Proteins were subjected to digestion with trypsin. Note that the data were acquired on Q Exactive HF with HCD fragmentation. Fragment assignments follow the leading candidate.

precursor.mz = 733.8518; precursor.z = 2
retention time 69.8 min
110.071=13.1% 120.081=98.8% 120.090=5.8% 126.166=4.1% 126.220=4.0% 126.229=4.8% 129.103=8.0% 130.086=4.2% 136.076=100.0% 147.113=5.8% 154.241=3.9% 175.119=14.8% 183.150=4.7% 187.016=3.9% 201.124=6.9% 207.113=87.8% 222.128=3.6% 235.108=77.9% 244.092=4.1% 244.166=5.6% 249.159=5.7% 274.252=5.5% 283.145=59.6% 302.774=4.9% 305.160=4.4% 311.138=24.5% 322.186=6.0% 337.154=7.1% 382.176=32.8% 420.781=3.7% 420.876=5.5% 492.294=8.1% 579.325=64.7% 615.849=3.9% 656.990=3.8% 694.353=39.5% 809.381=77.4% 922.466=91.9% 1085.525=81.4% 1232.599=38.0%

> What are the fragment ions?
mz,ion
175.12,y1
322.19,y2
492.29,y4
579.33,y5
694.35,y6
809.38,y7
922.47,y8
1085.53,y9
1232.60,y10
235.11,b2
382.18,b3
305.16,y2-NH3
207.11,a2
283.15,int. YF-CO
311.14,int. YF
120.08,immonium F
136.08,immonium Y

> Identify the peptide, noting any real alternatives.
AYFYLDDSGIFR
Probability: 99%

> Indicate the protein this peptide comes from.
Hypoxia up-regulated protein 1 (Grp170, O46067), residues 525 to 536.

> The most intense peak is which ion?
The signal at m/z 136.076 is annotated immonium Y: the immonium ion of tyrosine.